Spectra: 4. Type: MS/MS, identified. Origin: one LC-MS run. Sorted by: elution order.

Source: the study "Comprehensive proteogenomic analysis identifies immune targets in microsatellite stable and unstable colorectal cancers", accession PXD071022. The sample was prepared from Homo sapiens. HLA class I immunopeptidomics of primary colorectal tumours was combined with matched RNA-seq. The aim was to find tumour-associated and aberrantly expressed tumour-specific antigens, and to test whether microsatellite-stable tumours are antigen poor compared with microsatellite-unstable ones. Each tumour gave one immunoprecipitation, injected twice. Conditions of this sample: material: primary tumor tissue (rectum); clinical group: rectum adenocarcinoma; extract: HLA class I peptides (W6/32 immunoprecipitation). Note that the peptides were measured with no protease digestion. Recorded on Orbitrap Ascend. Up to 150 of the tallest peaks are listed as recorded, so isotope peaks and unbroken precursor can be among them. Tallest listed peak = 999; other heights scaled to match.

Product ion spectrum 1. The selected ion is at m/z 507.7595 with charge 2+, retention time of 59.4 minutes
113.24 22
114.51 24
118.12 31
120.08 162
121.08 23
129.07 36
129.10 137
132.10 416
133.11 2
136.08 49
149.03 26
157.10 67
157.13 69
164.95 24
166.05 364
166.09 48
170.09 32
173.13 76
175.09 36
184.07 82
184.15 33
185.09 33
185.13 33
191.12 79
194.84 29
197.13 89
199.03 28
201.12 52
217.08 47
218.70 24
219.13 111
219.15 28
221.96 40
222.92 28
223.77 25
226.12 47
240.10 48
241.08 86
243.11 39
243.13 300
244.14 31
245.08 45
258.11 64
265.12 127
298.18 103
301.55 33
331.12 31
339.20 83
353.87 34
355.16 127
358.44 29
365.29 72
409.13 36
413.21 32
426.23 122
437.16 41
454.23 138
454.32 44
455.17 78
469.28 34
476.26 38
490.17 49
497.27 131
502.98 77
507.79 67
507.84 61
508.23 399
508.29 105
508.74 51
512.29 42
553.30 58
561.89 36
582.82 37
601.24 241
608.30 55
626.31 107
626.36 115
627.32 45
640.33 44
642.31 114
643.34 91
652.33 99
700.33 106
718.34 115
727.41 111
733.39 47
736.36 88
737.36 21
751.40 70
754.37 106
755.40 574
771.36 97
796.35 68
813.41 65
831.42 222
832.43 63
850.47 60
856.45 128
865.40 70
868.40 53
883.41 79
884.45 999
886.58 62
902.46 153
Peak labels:
132.10: y_1 +L
185.09: b_2 +SP
298.18: b_3 +I
426.23: b_4 +Q
497.27: b_5 +A
626.31: b_6 +E
754.37: b_7 +Q
883.41: b_8 +E
243.13: y_2-H2O
608.30: b_6-H2O
736.36: b_7-H2O
865.40: b_8-H2O
157.10: a_2
469.28: a_5
133.11: y_1 isotope
244.14: y_2-H2O isotope
627.32: b_6 isotope
737.36: b_7-H2O isotope
ID: SPIQAEQEL (0.99)
Calculated mass: 1013.5029 Da

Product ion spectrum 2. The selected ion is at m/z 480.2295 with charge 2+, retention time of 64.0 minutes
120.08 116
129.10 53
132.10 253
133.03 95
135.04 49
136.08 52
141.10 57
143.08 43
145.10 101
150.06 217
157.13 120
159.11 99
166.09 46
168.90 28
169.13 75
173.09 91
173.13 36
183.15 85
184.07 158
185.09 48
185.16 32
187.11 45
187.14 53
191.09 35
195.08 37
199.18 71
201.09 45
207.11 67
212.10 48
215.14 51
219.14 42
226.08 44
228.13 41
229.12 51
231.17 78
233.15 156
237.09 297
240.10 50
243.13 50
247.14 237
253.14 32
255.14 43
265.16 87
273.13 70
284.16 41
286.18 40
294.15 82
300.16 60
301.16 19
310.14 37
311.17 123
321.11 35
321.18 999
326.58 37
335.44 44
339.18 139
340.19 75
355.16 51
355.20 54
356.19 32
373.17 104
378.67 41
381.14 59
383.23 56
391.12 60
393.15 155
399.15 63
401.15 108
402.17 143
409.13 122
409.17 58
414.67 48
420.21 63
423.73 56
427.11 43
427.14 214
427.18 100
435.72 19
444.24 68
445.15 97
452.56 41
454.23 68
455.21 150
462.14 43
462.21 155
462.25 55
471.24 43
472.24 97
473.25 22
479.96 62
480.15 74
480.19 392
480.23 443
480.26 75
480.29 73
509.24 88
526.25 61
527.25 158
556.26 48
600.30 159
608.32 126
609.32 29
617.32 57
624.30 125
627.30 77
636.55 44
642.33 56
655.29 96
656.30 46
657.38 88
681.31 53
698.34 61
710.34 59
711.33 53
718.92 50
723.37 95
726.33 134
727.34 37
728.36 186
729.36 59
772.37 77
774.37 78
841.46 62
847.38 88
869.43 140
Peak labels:
150.06: y_1 +M
237.09: y_2 +S
212.10: b_2 +NP
311.17: b_3 +V
527.25: b_5 +TD
624.30: b_6 +P
723.37: b_7 +V
195.08: b_2-NH3
294.15: b_3-NH3
509.24: b_5-H2O
480.23: precursor 2+
ID: NPVTDPVSM (0.90)
Calculated mass: 958.4430 Da

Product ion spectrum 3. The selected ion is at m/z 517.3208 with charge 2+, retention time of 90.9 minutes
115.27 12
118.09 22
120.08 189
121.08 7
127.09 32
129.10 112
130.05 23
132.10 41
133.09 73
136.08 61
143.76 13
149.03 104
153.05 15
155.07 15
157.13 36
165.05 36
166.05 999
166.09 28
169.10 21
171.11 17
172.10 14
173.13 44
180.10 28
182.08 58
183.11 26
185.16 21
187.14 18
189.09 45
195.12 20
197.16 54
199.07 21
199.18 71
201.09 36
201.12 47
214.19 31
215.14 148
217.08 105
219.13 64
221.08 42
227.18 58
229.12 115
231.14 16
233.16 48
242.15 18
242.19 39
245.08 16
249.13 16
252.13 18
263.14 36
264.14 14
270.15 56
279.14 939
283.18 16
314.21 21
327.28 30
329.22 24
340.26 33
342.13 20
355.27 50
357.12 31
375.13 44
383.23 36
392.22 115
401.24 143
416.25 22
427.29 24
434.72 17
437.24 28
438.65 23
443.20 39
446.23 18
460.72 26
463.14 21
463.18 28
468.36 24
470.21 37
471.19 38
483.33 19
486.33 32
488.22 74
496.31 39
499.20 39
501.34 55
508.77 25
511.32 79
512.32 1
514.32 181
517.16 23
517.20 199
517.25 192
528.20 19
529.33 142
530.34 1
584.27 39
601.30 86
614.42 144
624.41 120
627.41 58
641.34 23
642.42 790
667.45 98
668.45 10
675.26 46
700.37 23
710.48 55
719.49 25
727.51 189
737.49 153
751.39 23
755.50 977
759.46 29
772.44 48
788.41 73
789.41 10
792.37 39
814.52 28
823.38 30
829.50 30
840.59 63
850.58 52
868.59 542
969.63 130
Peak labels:
166.05: y_1 +M(+15.99)
279.14: y_2 +L
392.22: y_3 +I
242.19: b_2 +KL
329.22: b_3 +S
416.25: b_4 +S
529.33: b_5 +L
642.42: b_6 +I
755.50: b_7 +I
868.59: b_8 +L
215.14: y_2-CH4SO
511.32: b_5-H2O
624.41: b_6-H2O
737.49: b_7-H2O
850.58: b_8-H2O
214.19: a_2
501.34: a_5
614.42: a_6
727.51: a_7
840.59: a_8
173.13: internal-LS-CO
183.11: internal-LS-H2O
199.18: internal-LI-CO
201.12: internal-LS
227.18: internal-LI
314.21: internal-SLI
340.26: internal-LII
401.24: internal-LSSL
427.29: internal-SLII
530.34: b_5 isotope
ID: KLSSLIILM(+15.99) (0.99)
Calculated mass: 1032.6253 Da

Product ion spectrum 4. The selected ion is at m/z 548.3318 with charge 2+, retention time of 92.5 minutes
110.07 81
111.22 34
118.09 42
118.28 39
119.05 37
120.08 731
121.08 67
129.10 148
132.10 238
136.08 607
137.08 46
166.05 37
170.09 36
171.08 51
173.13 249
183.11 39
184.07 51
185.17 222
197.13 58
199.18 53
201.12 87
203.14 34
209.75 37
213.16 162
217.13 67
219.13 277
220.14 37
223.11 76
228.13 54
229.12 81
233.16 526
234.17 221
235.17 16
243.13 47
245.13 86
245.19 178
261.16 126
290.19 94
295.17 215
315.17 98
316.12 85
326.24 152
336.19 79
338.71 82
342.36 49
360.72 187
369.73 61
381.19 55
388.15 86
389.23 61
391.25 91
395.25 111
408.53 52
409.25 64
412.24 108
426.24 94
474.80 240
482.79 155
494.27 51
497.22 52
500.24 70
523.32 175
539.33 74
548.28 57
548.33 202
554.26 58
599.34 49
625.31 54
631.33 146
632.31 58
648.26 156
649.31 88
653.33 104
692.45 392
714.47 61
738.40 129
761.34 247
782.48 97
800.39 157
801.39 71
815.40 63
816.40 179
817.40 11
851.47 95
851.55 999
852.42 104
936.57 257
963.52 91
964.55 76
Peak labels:
132.10: y_1 +L
245.19: y_2 +L
714.47: y_6
851.55: y_7 +H
474.80: y_8 2+ +P
245.13: b_2 +FP
497.22: b_4 +HD
625.31: b_5 +K
738.40: b_6 +L
851.47: b_7 +L
426.24: b_7 2+
964.55: b_8 +L
482.79: b_8 2+
217.13: a_2
936.57: a_8
539.33: precursor-H2O 2+
548.33: precursor 2+
381.19: internal-HDK
494.27: internal-HDKL
110.07: imm(H)
120.08: imm(F)
121.08: imm(F) isotope
ID: FPHDKLLLL (0.99)
Calculated mass: 1094.6488 Da